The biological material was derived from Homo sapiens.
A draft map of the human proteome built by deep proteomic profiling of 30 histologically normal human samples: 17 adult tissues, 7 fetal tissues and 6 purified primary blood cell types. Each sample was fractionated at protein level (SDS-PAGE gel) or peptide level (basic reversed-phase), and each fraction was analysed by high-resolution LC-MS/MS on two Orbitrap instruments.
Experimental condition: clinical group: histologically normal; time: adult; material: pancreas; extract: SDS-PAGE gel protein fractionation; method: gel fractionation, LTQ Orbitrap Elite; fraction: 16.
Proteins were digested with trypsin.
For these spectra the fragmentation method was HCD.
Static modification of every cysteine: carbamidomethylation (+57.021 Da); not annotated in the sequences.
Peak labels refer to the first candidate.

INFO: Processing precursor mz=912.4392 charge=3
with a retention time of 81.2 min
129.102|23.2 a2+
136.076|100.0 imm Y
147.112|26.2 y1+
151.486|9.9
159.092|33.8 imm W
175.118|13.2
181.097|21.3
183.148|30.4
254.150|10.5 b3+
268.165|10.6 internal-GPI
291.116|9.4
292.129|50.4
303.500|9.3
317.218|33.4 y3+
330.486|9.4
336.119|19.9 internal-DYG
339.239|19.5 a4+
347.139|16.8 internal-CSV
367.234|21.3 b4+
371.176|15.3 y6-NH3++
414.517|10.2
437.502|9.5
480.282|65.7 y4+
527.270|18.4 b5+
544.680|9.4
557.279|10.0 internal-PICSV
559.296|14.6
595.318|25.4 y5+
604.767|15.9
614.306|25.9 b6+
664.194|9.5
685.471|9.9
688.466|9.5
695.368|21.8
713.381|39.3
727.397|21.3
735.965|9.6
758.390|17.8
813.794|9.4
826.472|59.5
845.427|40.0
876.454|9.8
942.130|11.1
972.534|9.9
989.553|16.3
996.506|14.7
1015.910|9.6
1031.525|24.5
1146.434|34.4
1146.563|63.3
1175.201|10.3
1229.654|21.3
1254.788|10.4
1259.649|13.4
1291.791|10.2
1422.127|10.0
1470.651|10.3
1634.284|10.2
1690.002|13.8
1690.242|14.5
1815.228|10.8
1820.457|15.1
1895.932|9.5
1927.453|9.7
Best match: VGPICSVIYQASGGSIDWSYDYGIK (prob. 90%)
Theoretical neutral mass: 2734.2949 Da | Intensity explained: 37% | Cleavages seen: 8 of 24 | Organism: Homo sapiens | Neutral mass: 2734.296 Da | Order not shown by the fragments: V1-P3, V7-Y20, G23-I24